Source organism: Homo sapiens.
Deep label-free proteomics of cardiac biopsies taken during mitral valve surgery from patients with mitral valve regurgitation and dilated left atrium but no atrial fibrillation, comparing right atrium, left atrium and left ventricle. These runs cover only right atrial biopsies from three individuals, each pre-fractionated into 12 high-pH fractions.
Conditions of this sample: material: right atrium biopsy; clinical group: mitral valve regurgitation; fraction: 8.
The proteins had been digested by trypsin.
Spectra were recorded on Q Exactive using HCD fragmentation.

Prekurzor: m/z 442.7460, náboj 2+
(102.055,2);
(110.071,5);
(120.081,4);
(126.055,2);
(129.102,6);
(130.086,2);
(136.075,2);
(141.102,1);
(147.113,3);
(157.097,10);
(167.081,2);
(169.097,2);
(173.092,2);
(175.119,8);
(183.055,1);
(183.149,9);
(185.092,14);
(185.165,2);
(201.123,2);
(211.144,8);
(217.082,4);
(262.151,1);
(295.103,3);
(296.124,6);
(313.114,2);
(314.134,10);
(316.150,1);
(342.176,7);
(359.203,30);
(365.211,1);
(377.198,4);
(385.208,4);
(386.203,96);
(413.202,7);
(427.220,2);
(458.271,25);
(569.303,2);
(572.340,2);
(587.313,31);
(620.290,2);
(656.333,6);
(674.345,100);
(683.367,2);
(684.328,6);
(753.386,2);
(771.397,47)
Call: IPSEVPSR
ID confidence: 0.99
Theoretical neutral mass: 883.4763 Da; Error: +1.3 ppm; Bond coverage: 7 of 7; Protein: Proline-rich basic protein 1 (PROB1, E7EW31); Organism: Homo sapiens; Neutral mass: 883.477 Da
Matched peaks: 175.12 (y1), 262.15 (y2), 359.20 (y3), 458.27 (y4), 587.31 (y5), 674.35 (y6), 771.40 (y7), 386.20 (y7(2+)), 211.14 (b2), 427.22 (b4), 342.18 (y3-NH3), 569.30 (y5-H2O), 656.33 (y6-H2O), 753.39 (y7-H2O), 377.20 (y7-H2O(2+)), 183.15 (a2), 157.10 (PS-CO internal), 167.08 (PS-H2O internal), 185.09 (PS internal), 217.08 (SE internal), 296.12 (PSE-H2O internal), 314.13 (PSE internal), 316.15 (SEV internal), 413.20 (PSEV internal), 102.06 (imm. E)